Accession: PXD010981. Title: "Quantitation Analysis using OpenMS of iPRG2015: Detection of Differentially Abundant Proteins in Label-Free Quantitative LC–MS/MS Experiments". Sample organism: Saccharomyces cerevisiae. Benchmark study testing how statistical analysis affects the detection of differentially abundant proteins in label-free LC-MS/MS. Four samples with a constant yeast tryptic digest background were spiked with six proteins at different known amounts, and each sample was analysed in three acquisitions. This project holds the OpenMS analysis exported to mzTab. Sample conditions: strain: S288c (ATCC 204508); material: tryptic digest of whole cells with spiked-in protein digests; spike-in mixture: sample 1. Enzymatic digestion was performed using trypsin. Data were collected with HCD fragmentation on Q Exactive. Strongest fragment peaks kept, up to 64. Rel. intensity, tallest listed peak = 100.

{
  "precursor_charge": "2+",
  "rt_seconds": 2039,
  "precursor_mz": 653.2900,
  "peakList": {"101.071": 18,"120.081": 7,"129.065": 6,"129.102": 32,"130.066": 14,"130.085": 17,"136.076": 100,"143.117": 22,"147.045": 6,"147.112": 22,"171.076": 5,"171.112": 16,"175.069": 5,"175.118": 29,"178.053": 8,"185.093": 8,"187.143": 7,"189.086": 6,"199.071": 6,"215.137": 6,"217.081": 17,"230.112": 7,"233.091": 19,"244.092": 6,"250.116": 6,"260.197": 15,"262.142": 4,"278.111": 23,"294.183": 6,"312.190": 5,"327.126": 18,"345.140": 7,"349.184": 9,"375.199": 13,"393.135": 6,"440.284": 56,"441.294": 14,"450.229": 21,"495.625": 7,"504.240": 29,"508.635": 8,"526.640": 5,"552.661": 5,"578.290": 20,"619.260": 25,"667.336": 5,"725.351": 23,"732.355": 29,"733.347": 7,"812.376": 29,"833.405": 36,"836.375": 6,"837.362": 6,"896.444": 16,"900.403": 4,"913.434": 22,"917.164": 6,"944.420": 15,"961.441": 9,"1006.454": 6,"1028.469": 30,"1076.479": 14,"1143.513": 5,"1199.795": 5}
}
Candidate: YNDTSFQTSSR
Confidence: 99%
Mods: none
Formula: C54H80N16O22
Error: +1.6 ppm
Cleavages seen: 8 of 10
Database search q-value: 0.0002
Source protein: CTD kinase subunit alpha (CTK1, Q03957)
Residues: 79-89
Species: Saccharomyces cerevisiae
Residues the ladder does not order: Y1-N2
Fragment assignments:
- immonium Q, 101.07
- immonium F, 120.08
- immonium Y, 136.08
- y1, 175.12
- a2, 250.12
- b2, 278.11
- y3, 349.18
- b3, 393.14
- y4, 450.23
- y5, 578.29
- y6, 725.35
- y7, 812.38
- y8, 913.43
- y9, 1028.47